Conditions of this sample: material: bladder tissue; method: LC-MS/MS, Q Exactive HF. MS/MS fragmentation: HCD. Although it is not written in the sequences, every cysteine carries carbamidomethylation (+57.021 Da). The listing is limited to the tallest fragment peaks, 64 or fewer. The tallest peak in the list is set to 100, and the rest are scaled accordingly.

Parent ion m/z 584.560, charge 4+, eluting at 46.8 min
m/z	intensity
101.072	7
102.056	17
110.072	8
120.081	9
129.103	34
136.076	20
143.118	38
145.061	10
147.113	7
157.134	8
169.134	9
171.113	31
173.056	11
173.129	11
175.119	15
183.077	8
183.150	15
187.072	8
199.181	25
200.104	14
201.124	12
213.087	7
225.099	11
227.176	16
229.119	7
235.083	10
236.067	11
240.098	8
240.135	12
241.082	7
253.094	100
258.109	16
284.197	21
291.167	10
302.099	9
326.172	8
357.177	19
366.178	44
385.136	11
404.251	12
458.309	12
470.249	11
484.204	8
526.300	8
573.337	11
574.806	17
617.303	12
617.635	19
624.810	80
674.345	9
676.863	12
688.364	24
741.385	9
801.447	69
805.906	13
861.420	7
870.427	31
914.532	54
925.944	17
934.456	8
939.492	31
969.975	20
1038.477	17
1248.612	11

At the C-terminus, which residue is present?
Lysine, K.

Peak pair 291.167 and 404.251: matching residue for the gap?
gap=113.084; residue=leucine or isoleucine (L/I); residue mass=113.084

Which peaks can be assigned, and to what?
101.07,imm. Q
102.06,imm. E
110.07,imm. H
129.10,y1-H2O+
143.12,a2+
147.11,y1+
171.11,b2+
284.20,b3+
291.17,y3+
404.25,y4+
470.25,y9++
676.86,y13++
741.39,y14++
805.91,y15++
861.42,y16-H2O++
870.43,y16++
925.94,y17-NH3++
934.46,y17++
939.49,y9+
969.98,y18++

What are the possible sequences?
AVILAQEEEGVEKPAETHLSGK (prob. 0.99)

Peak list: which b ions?
b2 and b3.